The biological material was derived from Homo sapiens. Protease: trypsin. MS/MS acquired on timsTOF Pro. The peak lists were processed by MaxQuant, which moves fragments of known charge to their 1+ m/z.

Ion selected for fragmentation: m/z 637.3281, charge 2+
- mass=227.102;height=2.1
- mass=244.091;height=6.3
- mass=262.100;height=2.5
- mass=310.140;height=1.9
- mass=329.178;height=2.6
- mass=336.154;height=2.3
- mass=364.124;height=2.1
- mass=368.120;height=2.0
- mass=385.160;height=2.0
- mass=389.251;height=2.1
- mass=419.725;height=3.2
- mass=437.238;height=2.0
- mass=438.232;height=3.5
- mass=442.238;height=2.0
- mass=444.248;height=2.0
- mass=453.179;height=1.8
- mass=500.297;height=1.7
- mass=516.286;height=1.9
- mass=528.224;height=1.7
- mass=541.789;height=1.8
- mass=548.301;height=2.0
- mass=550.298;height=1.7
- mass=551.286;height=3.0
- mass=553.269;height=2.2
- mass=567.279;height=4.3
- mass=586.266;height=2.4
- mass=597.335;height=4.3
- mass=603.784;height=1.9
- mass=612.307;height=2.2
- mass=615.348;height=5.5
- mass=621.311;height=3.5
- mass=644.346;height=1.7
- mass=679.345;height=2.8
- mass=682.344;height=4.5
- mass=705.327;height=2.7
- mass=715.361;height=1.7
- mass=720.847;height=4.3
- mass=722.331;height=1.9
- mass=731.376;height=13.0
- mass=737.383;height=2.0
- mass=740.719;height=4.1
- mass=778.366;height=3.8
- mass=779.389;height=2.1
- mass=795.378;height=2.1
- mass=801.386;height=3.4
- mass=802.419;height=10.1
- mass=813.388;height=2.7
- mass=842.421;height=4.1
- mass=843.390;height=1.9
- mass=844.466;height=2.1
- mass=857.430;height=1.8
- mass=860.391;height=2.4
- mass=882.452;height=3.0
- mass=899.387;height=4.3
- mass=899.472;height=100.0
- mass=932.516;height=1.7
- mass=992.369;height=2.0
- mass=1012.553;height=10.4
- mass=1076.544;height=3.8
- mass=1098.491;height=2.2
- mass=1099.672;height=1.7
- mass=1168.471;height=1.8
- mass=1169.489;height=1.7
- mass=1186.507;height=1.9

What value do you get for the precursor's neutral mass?
1272.642 Da, the result of (m/z minus 1.00728) times 2.

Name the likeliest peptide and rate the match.
SSSLPASQNNLR
ID confidence: almost certain

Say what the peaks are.
899.472 [y(8)]; 731.376 [y(6)]; 1012.553 [y(9)]; 802.419 [y(7)]; 244.091 [b(3)-H2O]; 882.452 [y(8)-NH3]; 262.100 [b(3)]; 612.307 [b(7)-H2O]; 516.286 [y(4)]; 541.789 [y(10)-NH3^2]; 550.298 [y(10)^2]; 644.346 [y(5)]

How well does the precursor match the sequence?
Theoretical m/z 637.3284; mass error -0.5 ppm.

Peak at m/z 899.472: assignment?
You are looking at y(8) at m/z 899.472, which corresponds to the last 8 residues (PASQNNLR), charge 1+.

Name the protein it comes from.
ADP-ribosylation factor-like protein 2-binding protein (ARL2BP, Q9Y2Y0), residues 151 to 162.